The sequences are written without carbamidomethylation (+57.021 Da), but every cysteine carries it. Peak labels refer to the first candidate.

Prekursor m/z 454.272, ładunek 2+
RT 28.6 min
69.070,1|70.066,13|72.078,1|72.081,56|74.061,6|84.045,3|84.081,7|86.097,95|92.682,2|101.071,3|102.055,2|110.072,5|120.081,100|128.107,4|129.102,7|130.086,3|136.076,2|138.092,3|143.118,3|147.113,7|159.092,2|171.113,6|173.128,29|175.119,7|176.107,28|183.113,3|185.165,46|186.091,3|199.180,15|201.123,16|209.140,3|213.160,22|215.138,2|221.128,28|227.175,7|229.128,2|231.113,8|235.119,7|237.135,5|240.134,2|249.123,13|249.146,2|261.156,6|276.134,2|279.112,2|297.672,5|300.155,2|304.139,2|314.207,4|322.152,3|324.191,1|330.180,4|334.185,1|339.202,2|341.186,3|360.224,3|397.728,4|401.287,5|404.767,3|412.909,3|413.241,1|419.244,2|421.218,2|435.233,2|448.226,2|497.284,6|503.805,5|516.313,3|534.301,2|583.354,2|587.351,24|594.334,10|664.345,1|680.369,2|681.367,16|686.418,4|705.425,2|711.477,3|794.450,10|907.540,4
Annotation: 147.11 is y1 +K, 261.16 is y2 +N, 360.22 is y3 +V, 497.28 is y4 +H, 249.15 is y4++, 594.33 is y5 +P, 297.67 is y5++, 681.37 is y6 +S, 341.19 is y6++, 794.45 is y7 +I, 397.73 is y7++, 227.18 is b2 +LI, 314.21 is b3 +S, 129.10 is y1-H2O, 130.09 is y1-NH3, 664.35 is y6-NH3, 199.18 is a2, 907.54 is precursor, 304.14 is int(SPH-H2O), 322.15 is int(SPH), 334.19 is int(PHV), 421.22 is int(SPHV), 435.23 is int(ISPH), 70.07 is P immonium, 72.08 is V immonium, 84.08 is K-NH3 immonium, 86.10 is L/I immonium, 110.07 is H immonium
Possible identities: {"LISPHVNK": "95%"}
PTMs: none; Chemical formula: C41H70N12O11; Calculated monoisotopic mass: 906.5287 Da; Bonds covered: 7 of 7; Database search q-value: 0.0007; Precursor neutral mass: 906.529 Da; Specificity: one end was not made by the enzyme; Stretches of unproven order: none

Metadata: Experimental condition: method: data-dependent acquisition. The proteins underwent trypsin digestion. Dissociation method: HCD.